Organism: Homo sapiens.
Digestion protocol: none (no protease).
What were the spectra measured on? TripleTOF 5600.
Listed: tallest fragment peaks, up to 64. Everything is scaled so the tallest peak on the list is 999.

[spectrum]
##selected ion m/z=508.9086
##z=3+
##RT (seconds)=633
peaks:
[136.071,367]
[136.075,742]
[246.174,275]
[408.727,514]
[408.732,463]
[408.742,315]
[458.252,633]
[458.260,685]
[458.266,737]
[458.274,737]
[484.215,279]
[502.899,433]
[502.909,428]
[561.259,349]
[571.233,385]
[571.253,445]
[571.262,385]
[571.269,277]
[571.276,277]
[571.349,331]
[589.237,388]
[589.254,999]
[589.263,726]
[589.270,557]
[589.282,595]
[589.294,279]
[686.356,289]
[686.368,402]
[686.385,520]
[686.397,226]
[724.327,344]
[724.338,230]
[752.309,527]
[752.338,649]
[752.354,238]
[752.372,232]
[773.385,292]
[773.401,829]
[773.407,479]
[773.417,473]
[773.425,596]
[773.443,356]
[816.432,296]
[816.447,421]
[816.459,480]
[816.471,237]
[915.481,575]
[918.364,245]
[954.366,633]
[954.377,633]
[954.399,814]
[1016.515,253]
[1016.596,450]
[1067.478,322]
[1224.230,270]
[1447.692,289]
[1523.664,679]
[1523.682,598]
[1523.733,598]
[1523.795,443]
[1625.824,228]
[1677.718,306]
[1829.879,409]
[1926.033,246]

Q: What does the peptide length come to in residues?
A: It contains 13 residues.

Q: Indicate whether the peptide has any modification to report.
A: No, there is none to report.

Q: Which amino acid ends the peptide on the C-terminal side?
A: K, that is, lysine.

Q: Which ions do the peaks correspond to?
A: b5 589.254, y7 773.401, Imm-Y 136.075, y4 458.260, b8 954.377, b6 752.309, b5-H2O 571.253, precursor-H2O(3+) 502.909, y6 686.368, a5 561.259, a6 724.327, y5 571.349, b4-H2O 484.215

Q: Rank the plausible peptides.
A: REESSYSDIPDVK
Estimated confidence: high

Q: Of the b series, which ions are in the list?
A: b5, b6 and b8.